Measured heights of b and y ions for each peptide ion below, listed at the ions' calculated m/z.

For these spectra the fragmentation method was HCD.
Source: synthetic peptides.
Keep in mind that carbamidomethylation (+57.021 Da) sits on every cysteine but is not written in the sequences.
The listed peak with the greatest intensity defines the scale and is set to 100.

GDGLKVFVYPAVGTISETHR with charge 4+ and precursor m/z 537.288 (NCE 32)
175.119 <11%> [y1+]
207.116 <82%> [y3++]
343.161 <8%> [b4+]
389.875 <31%> [y11+++]
413.226 <24%> [y3+]
444.230 <8%> [y12+++]
450.730 <20%> [y8++]
500.265 <42%> [y9++]
535.783 <11%> [y10++]
542.268 <22%> [y4+]
570.325 <19%> [b6+]
584.309 <90%> [y11++]
629.300 <67%> [y5+]
665.841 <10%> [y12++]
717.393 <39%> [b7+]
742.384 <22%> [y6+]
816.461 <100%> [b8+]
843.432 <19%> [y7+]
900.453 <70%> [y8+]
902.491 <11%> [y16++]
979.525 <14%> [b9+]
999.522 <39%> [y9+]
1070.559 <11%> [y10+]

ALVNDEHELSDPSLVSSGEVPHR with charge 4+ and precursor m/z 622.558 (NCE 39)
175.119 <78%> [y1+]
185.128 <62%> [b2+]
205.119 <8%> [y3++]
284.197 <3%> [b3+]
312.178 <10%> [y2+]
391.201 <6%> [y7++]
409.231 <92%> [y3+]
434.717 <5%> [y8++]
484.251 <3%> [y9++]
508.299 <39%> [y4+]
612.281 <8%> [b11++]
637.342 <13%> [y5+]
694.363 <43%> [y6+]
781.395 <43%> [y7+]
868.427 <100%> [y8+]
908.411 <9%> [b8+]
967.496 <28%> [y9+]
1223.554 <16%> [b11+]
1264.664 <4%> [y12+]

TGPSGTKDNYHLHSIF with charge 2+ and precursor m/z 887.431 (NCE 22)
503.261 <42%> [y4+]
616.345 <14%> [y5+]
629.325 <7%> [b7+]
636.304 <10%> [b12++]
704.834 <80%> [b13++]
744.352 <12%> [b8+]
748.350 <93%> [b14++]
753.404 <7%> [y6+]
804.892 <100%> [b15++]
808.397 <37%> [y14++]
836.908 <19%> [y15++]
858.395 <9%> [b9+]
916.468 <6%> [y7+]
1021.458 <14%> [b10+]
1030.510 <10%> [y8+]
1145.537 <10%> [y9+]
1158.517 <23%> [b11+]
1271.601 <63%> [b12+]
1408.660 <6%> [b13+]

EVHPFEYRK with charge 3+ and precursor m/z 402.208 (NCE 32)
147.113 <12%> [y1+]
152.111 <1%> [y2++]
229.118 <2%> [b2+]
233.642 <33%> [y3++]
298.164 <1%> [y4++]
303.214 <14%> [y2+]
366.177 <12%> [b3+]
371.698 <10%> [y5++]
420.224 <100%> [y6++]
463.230 <1%> [b4+]
466.277 <78%> [y3+]
488.754 <11%> [y7++]
529.756 <4%> [b8++]
595.320 <71%> [y4+]
610.298 <1%> [b5+]
739.341 <1%> [b6+]
742.388 <85%> [y5+]
839.441 <36%> [y6+]

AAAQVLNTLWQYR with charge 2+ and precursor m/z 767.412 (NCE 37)
143.081 <92%> [b2+]
175.119 <47%> [y1+]
214.119 <51%> [b3+]
338.182 <34%> [y2+]
342.177 <54%> [b4+]
441.246 <20%> [b5+]
466.241 <32%> [y3+]
554.330 <2%> [b6+]
652.320 <53%> [y4+]
668.373 <1%> [b7+]
765.404 <28%> [y5+]
769.420 <1%> [b8+]
866.452 <28%> [y6+]
980.495 <70%> [y7+]
1093.579 <100%> [y8+]
1192.647 <45%> [y9+]
1320.706 <7%> [y10+]
1391.743 <3%> [y11+]
1462.780 <1%> [y12+]

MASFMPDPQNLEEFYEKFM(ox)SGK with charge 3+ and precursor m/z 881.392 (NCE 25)
203.085 <5%> [b2+]
290.117 <6%> [b3+]
437.185 <7%> [b4+]
568.226 <7%> [b5+]
713.365 <2%> [y6+]
931.935 <26%> [y15++]
989.449 <2%> [y16++]
1029.453 <4%> [b17++]
1037.975 <100%> [y17++]
1103.495 <15%> [y18++]
1177.029 <4%> [y19++]
1220.545 <7%> [y20++]
1256.064 <3%> [y21++]

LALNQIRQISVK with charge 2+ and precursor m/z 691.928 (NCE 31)
147.113 <100%> [y1+]
185.128 <61%> [b2+]
246.181 <48%> [y2+]
298.213 <15%> [b3+]
333.213 <73%> [y3+]
405.253 <2%> [b7++]
412.255 <10%> [b4+]
446.297 <10%> [y4+]
469.283 <32%> [b8++]
486.303 <5%> [y8++]
525.825 <10%> [b9++]
540.314 <13%> [b5+]
543.325 <31%> [y9++]
569.341 <21%> [b10++]
574.356 <8%> [y5+]
599.867 <83%> [y10++]
618.875 <3%> [b11++]
635.385 <51%> [y11++]
653.398 <5%> [b6+]
730.457 <30%> [y6+]
809.499 <13%> [b7+]
843.541 <20%> [y7+]
937.558 <24%> [b8+]
971.600 <16%> [y8+]
1050.642 <36%> [b9+]
1085.643 <34%> [y9+]
1137.674 <38%> [b10+]
1198.727 <14%> [y10+]
1236.742 <42%> [b11+]
1269.764 <3%> [y11+]